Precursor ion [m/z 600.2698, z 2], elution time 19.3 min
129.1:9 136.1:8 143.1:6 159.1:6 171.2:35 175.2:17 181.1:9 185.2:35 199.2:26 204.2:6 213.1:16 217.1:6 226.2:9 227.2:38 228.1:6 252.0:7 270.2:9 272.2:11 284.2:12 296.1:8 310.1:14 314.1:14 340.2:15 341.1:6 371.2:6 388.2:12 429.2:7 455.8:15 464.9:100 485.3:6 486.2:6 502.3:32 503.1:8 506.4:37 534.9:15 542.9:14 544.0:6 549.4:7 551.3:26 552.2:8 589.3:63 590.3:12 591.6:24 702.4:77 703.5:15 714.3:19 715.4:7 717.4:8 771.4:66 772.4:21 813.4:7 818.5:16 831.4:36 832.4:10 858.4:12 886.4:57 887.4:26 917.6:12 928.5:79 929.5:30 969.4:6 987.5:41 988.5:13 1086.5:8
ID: DPTN(+0.98)GYYNVR
Assignment confidence: 99%
Other possibilities: n/a
Intensity explained: 36%
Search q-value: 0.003
Protein's organism: Mus musculus
Neutral mass: 1198.525 Da
Order taken from the database: N8-V9
Peak labels:
m/z 771.4: y6
m/z 886.4: y7
m/z 987.5: y8
m/z 185.2: a2
m/z 887.4: y7 isotope
m/z 551.3: y4
m/z 591.6: prec-H2O++
m/z 772.4: y6 isotope
m/z 714.3: y5
m/z 175.2: y1
m/z 213.1: b2
m/z 314.1: b3
m/z 542.9: y9++
m/z 988.5: y8 isotope
m/z 388.2: y3
m/z 296.1: b3-H2O
m/z 552.2: y4 isotope
m/z 136.1: immonium Y
m/z 429.2: b4
m/z 715.4: y5 isotope
m/z 969.4: y8-H2O
m/z 486.2: b5
m/z 371.2: y3-NH3
m/z 485.3: y8-H2O++

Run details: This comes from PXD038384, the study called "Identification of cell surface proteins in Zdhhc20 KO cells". Sample species: Mus musculus. Conditions of this sample: material: pancreatic cancer cells; genotype: wild type (parental); extract: cell surface biotinylation enrichment. The proteins had been digested by trypsin. Measured on Orbitrap Fusion Lumos (HCD). Fragment tolerance: 0.5 m/z.